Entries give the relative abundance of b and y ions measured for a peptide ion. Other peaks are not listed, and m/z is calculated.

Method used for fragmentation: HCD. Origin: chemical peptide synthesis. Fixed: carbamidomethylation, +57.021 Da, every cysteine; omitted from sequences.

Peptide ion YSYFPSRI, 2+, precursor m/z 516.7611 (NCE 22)
```
x=236.648; y=2; ion=y4²⁺
x=251.103; y=34; ion=b2
x=310.182; y=2; ion=y5²⁺
x=375.235; y=2; ion=y3
x=391.713; y=10; ion=y6²⁺
x=414.166; y=17; ion=b3
x=435.229; y=1; ion=y7²⁺
x=451.214; y=2; ion=b7²⁺
x=472.288; y=100; ion=y4
x=561.234; y=8; ion=b4
x=619.356; y=48; ion=y5
x=782.420; y=52; ion=y6
x=869.452; y=23; ion=y7
```

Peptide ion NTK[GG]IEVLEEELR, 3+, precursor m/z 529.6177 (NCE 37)
```
x=175.119; y=37; ion=y1
x=216.098; y=5; ion=b2
x=288.203; y=32; ion=y2
x=400.219; y=5; ion=b6²⁺
x=417.246; y=17; ion=y3
x=458.236; y=7; ion=b3
x=546.288; y=47; ion=y4
x=675.331; y=100; ion=y5
x=700.362; y=9; ion=b5
x=788.415; y=53; ion=y6
x=799.431; y=12; ion=b6
x=887.483; y=14; ion=y7
x=1016.526; y=9; ion=y8
x=1129.610; y=6; ion=y9
```

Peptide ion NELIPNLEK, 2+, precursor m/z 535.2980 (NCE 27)
```
x=147.113; y=2; ion=y1
x=244.093; y=40; ion=b2
x=276.155; y=1; ion=y2
x=300.671; y=2; ion=y5²⁺
x=357.177; y=40; ion=b3
x=389.239; y=2; ion=y3
x=470.261; y=4; ion=b4
x=503.282; y=2; ion=y4
x=567.314; y=2; ion=b5
x=600.335; y=100; ion=y5
x=713.419; y=37; ion=y6
x=826.503; y=48; ion=y7
x=955.546; y=2; ion=y8
```

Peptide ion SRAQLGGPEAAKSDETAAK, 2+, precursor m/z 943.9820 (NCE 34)
```
x=147.113; y=20; ion=y1
x=218.150; y=35; ion=y2
x=244.140; y=12; ion=b2
x=289.187; y=38; ion=y3
x=315.178; y=12; ion=b3
x=390.235; y=50; ion=y4
x=443.236; y=26; ion=b4
x=448.733; y=6; ion=b9²⁺
x=484.251; y=10; ion=b10²⁺
x=519.277; y=44; ion=y5
x=519.770; y=3; ion=b11²⁺
x=556.320; y=36; ion=b5
x=583.817; y=3; ion=b12²⁺
x=613.342; y=30; ion=b6
x=627.333; y=12; ion=b13²⁺
x=634.304; y=16; ion=y6
x=670.363; y=34; ion=b7
x=684.847; y=34; ion=b14²⁺
x=721.336; y=34; ion=y7
x=749.368; y=15; ion=b15²⁺
x=767.416; y=4; ion=b8
x=799.892; y=10; ion=b16²⁺
x=822.415; y=4; ion=y17²⁺
x=835.411; y=27; ion=b17²⁺
x=849.431; y=18; ion=y8
x=870.929; y=37; ion=b18²⁺
x=896.458; y=69; ion=b9
x=920.468; y=14; ion=y9
x=967.496; y=60; ion=b10
x=991.505; y=12; ion=y10
x=1038.533; y=100; ion=b11
x=1166.628; y=48; ion=b12
x=1217.601; y=10; ion=y12
x=1253.660; y=6; ion=b13
x=1274.622; y=5; ion=y13
x=1331.644; y=14; ion=y14
x=1368.687; y=42; ion=b14
x=1444.728; y=4; ion=y15
x=1497.729; y=15; ion=b15
x=1598.777; y=4; ion=b16
x=1669.814; y=4; ion=b17
```

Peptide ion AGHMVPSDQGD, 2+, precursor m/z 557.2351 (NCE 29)
```
x=134.045; y=20; ion=y1
x=191.066; y=25; ion=y2
x=266.125; y=16; ion=b3
x=319.125; y=5; ion=y3
x=397.165; y=43; ion=b4
x=398.176; y=16; ion=b8²⁺
x=434.152; y=3; ion=y4
x=462.206; y=6; ion=b9²⁺
x=490.716; y=5; ion=b10²⁺
x=496.234; y=100; ion=b5
x=593.286; y=6; ion=b6
x=618.237; y=38; ion=y6
x=680.318; y=10; ion=b7
x=795.345; y=23; ion=b8
x=923.404; y=13; ion=b9
```

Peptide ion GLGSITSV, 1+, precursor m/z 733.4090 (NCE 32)
```
x=118.086; y=3; ion=y1
x=171.113; y=49; ion=b2
x=205.118; y=31; ion=y2
x=228.134; y=32; ion=b3
x=306.166; y=30; ion=y3
x=315.166; y=100; ion=b4
x=419.250; y=6; ion=y4
x=428.250; y=8; ion=b5
x=506.282; y=1; ion=y5
x=529.298; y=11; ion=b6
x=616.330; y=6; ion=b7
```

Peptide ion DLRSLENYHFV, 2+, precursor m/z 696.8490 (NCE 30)
```
x=229.118; y=1; ion=b2
x=265.155; y=17; ion=y2
x=385.219; y=2; ion=b3
x=402.214; y=18; ion=y3
x=414.714; y=5; ion=b7²⁺
x=496.246; y=6; ion=b8²⁺
x=564.775; y=100; ion=b9²⁺
x=565.277; y=47; ion=y4
x=585.336; y=2; ion=b5
x=638.309; y=41; ion=b10²⁺
x=639.336; y=35; ion=y10²⁺
x=679.320; y=5; ion=y5
x=714.378; y=9; ion=b6
x=828.421; y=24; ion=b7
x=991.484; y=77; ion=b8
x=1008.479; y=2; ion=y8
x=1128.543; y=12; ion=b9
```

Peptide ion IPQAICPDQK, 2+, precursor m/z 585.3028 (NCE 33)
```
x=147.113; y=6; ion=y1
x=211.144; y=7; ion=b2
x=275.171; y=19; ion=y2
x=339.203; y=4; ion=b3
x=390.198; y=2; ion=y3
x=410.240; y=14; ion=b4
x=480.234; y=2; ion=y8²⁺
x=487.251; y=26; ion=y4
x=523.324; y=5; ion=b5
x=528.761; y=100; ion=y9²⁺
x=647.282; y=20; ion=y5
x=683.354; y=3; ion=b6
x=760.366; y=14; ion=y6
x=831.403; y=38; ion=y7
x=895.434; y=5; ion=b8
x=959.461; y=15; ion=y8
x=1056.514; y=8; ion=y9
```

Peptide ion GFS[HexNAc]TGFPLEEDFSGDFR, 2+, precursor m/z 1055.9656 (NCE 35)
```
x=175.119; y=7; ion=y1
x=205.097; y=13; ion=b2
x=322.187; y=98; ion=y2
x=437.214; y=3; ion=y3
x=494.236; y=5; ion=y4
x=581.268; y=9; ion=y5
x=656.296; y=9; ion=y11²⁺
x=728.336; y=42; ion=y6
x=729.830; y=1; ion=y12²⁺
x=843.363; y=17; ion=y7
x=972.406; y=18; ion=y8
x=1101.448; y=19; ion=y9
x=1214.532; y=11; ion=y10
x=1311.585; y=100; ion=y11
x=1458.654; y=6; ion=y12
x=1515.675; y=8; ion=y13
```

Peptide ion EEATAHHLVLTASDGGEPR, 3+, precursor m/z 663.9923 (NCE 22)
```
x=259.092; y=11; ion=b2
x=272.172; y=27; ion=y2
x=330.130; y=3; ion=b3
x=359.162; y=4; ion=y7²⁺
x=388.670; y=3; ion=b7²⁺
x=394.680; y=4; ion=y8²⁺
x=445.212; y=38; ion=b8²⁺
x=458.236; y=9; ion=y4
x=494.746; y=82; ion=b9²⁺
x=501.746; y=14; ion=y10²⁺
x=515.257; y=43; ion=y5
x=551.280; y=83; ion=y11²⁺
x=601.812; y=61; ion=b11²⁺
x=630.284; y=44; ion=y6
x=637.330; y=52; ion=b12²⁺
x=639.273; y=3; ion=b6
x=680.846; y=39; ion=b13²⁺
x=717.316; y=100; ion=y7
x=738.360; y=42; ion=b14²⁺
x=744.881; y=8; ion=y14²⁺
x=766.871; y=10; ion=b15²⁺
x=780.400; y=9; ion=y15²⁺
x=788.353; y=65; ion=y8
x=795.381; y=3; ion=b16²⁺
x=830.924; y=17; ion=y16²⁺
x=859.903; y=34; ion=b17²⁺
x=866.442; y=57; ion=y17²⁺
x=889.416; y=71; ion=b8
x=988.485; y=17; ion=b9
x=1002.485; y=46; ion=y10
x=1101.553; y=23; ion=y11
```

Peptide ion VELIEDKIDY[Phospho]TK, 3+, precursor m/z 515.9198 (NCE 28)
```
x=147.113; y=9; ion=y1
x=229.118; y=44; ion=b2
x=248.160; y=5; ion=y2
x=342.202; y=6; ion=b3
x=424.202; y=4; ion=y6²⁺
x=481.715; y=7; ion=y7²⁺
x=491.190; y=9; ion=y3
x=546.236; y=18; ion=y8²⁺
x=602.779; y=46; ion=y9²⁺
x=606.217; y=12; ion=y4
x=659.321; y=100; ion=y10²⁺
x=719.301; y=16; ion=y5
x=723.842; y=33; ion=y11²⁺
x=847.396; y=6; ion=y6
x=962.423; y=11; ion=y7
x=1091.466; y=12; ion=y8
x=1204.550; y=2; ion=y9
```

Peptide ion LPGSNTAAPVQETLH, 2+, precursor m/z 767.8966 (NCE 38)
```
x=156.077; y=100; ion=y1
x=211.144; y=8; ion=b2
x=268.166; y=6; ion=b3
x=269.161; y=19; ion=y2
x=355.198; y=3; ion=b4
x=370.208; y=13; ion=y3
x=469.241; y=3; ion=b5
x=499.251; y=8; ion=y4
x=570.288; y=2; ion=b6
x=627.310; y=7; ion=y5
x=641.325; y=3; ion=b7
x=711.355; y=2; ion=y14²⁺
x=712.362; y=12; ion=b8
x=726.378; y=3; ion=y6
x=823.431; y=27; ion=y7
x=894.468; y=10; ion=y8
x=908.484; y=4; ion=b10
x=965.505; y=5; ion=y9
x=1066.553; y=2; ion=y10
x=1180.596; y=1; ion=y11
x=1324.649; y=3; ion=y13
```

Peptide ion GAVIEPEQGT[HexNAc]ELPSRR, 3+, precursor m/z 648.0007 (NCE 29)
```
x=129.066; y=3; ion=b2
x=175.119; y=2; ion=y1
x=228.134; y=30; ion=b3
x=341.218; y=6; ion=b4
x=470.261; y=4; ion=b5
x=623.823; y=4; ion=y9²⁺
x=628.389; y=1; ion=y5
x=688.344; y=2; ion=y10²⁺
x=736.871; y=100; ion=y11²⁺
x=801.392; y=49; ion=y12²⁺
x=857.934; y=55; ion=y13²⁺
x=907.468; y=7; ion=y14²⁺
```